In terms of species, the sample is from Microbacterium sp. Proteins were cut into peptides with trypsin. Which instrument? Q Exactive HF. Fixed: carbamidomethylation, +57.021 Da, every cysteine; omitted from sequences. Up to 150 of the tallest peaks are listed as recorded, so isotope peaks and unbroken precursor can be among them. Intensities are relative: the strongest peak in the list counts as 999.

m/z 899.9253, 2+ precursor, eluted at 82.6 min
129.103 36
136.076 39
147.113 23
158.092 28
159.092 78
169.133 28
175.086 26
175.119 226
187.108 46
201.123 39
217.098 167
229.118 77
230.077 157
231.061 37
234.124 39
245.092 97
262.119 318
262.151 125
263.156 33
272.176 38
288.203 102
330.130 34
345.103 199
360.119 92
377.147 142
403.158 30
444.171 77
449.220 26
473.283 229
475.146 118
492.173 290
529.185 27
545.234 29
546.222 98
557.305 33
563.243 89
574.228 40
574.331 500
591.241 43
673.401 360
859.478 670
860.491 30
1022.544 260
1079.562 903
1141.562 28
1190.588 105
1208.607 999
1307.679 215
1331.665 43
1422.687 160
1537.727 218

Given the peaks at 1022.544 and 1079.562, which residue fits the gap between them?
The match is glycine (G): gap 57.018, residue mass 57.021.

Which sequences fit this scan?
FNDDVEGYWVTGQLR (confident)

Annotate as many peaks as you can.
175.12 -> y(1) | 288.20 -> y(2) | 473.28 -> y(4) | 574.33 -> y(5) | 673.40 -> y(6) | 859.48 -> y(7) | 1022.54 -> y(8) | 1079.56 -> y(9) | 1208.61 -> y(10) | 1307.68 -> y(11) | 1537.73 -> y(13) | 262.12 -> b(2) | 377.15 -> b(3) | 492.17 -> b(4) | 591.24 -> b(5) | 158.09 -> y(1)-NH3 | 557.31 -> y(5)-NH3 | 1190.59 -> y(10)-H2O | 245.09 -> b(2)-NH3 | 360.12 -> b(3)-NH3 | 475.15 -> b(4)-NH3 | 234.12 -> a(2) | 563.24 -> a(5) | 201.12 -> internal-VT | 229.12 -> internal-VE | 230.08 -> internal-ND | 231.06 -> internal-DD | 330.13 -> internal-DDV | 345.10 -> internal-NDD | 444.17 -> internal-NDDV | 449.22 -> internal-YWV | 136.08 -> Imm-Y | 159.09 -> Imm-W